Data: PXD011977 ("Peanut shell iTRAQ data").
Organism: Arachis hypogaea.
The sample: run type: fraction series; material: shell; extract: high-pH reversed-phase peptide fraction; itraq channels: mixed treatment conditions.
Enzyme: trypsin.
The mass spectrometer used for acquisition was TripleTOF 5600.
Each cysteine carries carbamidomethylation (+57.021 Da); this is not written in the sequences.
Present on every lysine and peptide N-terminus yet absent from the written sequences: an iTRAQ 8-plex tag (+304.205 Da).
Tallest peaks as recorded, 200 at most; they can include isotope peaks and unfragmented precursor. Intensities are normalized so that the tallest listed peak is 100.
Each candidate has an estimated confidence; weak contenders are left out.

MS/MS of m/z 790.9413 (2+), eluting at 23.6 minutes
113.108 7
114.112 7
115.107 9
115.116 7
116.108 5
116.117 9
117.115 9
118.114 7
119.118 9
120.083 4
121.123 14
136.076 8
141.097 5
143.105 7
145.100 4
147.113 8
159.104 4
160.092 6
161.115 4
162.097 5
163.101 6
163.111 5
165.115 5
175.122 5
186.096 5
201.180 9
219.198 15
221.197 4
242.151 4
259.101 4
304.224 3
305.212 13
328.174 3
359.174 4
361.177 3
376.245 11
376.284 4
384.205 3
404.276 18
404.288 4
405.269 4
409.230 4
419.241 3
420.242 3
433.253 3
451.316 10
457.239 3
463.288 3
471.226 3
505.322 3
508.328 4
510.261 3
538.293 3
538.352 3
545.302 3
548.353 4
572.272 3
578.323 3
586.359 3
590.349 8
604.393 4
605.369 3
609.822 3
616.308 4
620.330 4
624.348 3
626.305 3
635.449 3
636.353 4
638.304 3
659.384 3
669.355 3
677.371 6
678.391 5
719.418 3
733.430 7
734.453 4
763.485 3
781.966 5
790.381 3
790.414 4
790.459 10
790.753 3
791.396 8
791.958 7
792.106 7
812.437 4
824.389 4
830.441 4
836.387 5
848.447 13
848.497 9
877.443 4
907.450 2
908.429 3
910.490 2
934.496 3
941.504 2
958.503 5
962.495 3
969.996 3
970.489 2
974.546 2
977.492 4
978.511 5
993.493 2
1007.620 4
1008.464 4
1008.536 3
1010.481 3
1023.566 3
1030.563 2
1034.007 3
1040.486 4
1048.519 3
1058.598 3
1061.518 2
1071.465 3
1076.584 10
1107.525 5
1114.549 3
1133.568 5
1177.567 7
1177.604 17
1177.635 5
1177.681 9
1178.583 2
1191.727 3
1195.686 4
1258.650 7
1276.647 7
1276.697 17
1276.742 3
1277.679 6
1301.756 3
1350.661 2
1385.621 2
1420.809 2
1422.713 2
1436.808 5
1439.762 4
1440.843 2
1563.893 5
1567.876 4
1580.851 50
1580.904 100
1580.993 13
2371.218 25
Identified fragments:
y1 175.122
y7 848.447
y8 977.492
y9 1076.584
y10 1177.635
b1 404.276
b2 505.322
b3 604.393
b4 733.430
y7-H2O 830.441
b6-NH3 941.504
a1 376.284
reporter ion 113.108
reporter ion 114.112
reporter ion 115.107
reporter ion 115.116
reporter ion 116.108
reporter ion 116.117
reporter ion 117.115
reporter ion 118.114
reporter ion 119.118
Matches:
* VTVEPQTLSFR	0.90
Molecular formula: C64[13C]7H117N18[15N]O21; Monoisotopic mass: 1579.8877 Da; Error: -12.4 ppm; Bond coverage: 5 of 10; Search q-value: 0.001; Measured neutral mass: 1579.868 Da; Residues whose order the peaks leave open: P5-F10